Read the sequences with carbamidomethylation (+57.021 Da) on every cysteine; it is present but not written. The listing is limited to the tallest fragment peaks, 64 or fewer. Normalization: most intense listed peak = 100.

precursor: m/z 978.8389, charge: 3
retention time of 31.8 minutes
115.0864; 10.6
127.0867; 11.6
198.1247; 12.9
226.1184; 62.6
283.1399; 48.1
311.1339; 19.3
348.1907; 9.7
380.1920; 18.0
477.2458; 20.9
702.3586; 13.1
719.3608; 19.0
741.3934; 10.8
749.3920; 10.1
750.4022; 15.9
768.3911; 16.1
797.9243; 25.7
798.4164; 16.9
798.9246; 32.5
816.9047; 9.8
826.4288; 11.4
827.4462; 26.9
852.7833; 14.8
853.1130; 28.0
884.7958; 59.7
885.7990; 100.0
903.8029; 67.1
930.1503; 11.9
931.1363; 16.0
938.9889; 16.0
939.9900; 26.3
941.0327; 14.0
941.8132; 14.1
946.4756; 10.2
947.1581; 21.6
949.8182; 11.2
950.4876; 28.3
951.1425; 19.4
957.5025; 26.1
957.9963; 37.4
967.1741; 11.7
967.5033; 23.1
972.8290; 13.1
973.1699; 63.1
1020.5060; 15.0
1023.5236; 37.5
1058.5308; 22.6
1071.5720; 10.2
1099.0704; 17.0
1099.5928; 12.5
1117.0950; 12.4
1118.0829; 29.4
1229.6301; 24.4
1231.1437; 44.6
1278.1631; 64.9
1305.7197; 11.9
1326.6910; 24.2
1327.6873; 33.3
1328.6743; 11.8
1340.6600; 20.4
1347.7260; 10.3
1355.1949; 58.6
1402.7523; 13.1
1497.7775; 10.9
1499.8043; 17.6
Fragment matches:
mz,ion
1497.7775,y15
749.3920,y15^2+
797.9243,y16^2+ +P
826.4288,y17^2+ +G
938.9889,y19^2+ +PQ
1229.6301,y25^2+
1278.1631,y26^2+ +P
1326.6910,y27^2+ +P
884.7958,y27^3+
1355.1949,y28^2+ +G
903.8029,y28^3+
226.1184,b2 +PQ
283.1399,b3 +G
380.1920,b4 +P
477.2458,b5 +P
702.3586,b7 +PQ
1058.5308,b11
1340.6600,b14 +PQG
719.3608,b15^2+ +P
957.5025,b20^2+
1099.0704,b23^2+ +PQ[Deamidated]G
1328.6743,b28-NH3^2+
198.1247,a2
972.8290,precursor-H2O^3+
973.1699,precursor-NH3^3+
957.9963,b20^2+ M+1
Proposed peptides:
- PQGPPPQGGNKPQGPPPPGKPQ[Deamidated]GPPPQGDK	80%
- PQGPPPQGGNKPQGPPPPGKPQGPPPQ[Deamidated]GDK	10%
Localization is not certain.
Neutral mass: 2933.495 Da

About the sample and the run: Source species: Homo sapiens. Cleaved with trypsin. The fragments were produced by HCD.